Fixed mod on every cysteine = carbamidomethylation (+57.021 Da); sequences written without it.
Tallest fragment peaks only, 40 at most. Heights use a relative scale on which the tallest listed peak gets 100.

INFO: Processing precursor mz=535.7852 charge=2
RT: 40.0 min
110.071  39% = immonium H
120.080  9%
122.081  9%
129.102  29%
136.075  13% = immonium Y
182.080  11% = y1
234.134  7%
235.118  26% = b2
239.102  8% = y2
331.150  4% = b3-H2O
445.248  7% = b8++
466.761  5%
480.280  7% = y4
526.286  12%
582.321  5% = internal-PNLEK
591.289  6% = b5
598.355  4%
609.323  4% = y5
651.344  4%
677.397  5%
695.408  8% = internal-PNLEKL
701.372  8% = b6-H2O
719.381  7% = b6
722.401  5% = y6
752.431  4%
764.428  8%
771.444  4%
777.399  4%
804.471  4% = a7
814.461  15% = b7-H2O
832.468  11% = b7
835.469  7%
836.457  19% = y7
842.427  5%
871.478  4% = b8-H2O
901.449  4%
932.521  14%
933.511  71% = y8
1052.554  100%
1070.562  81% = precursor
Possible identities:
  HPNLEKLGY | 0.99
Chemical formula: C49H75N13O14
Precursor error: +0.2 ppm
Bonds covered: 8 of 8
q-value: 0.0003
Observed mass: 1069.556 Da
Likely also present: HPAIALREY (2+), giving 651.344 [y5], 764.428 [y6], 835.469 [y7], 932.521 [y8]

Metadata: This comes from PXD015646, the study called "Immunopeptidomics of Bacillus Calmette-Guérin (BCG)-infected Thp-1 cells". Sample details: organism: Homo sapiens infected with Mycobacterium bovis BCG; strain: THP-1; material: macrophage-like cells (PMA-differentiated); treatment: infection with BCG-GFP; extract: HLA class I-bound peptides (W6/32 immunoprecipitation); fraction: pooled odd HPLC fractions. The spectra come from peptides that were not subjected to protease digestion. Acquired on Orbitrap Fusion Lumos.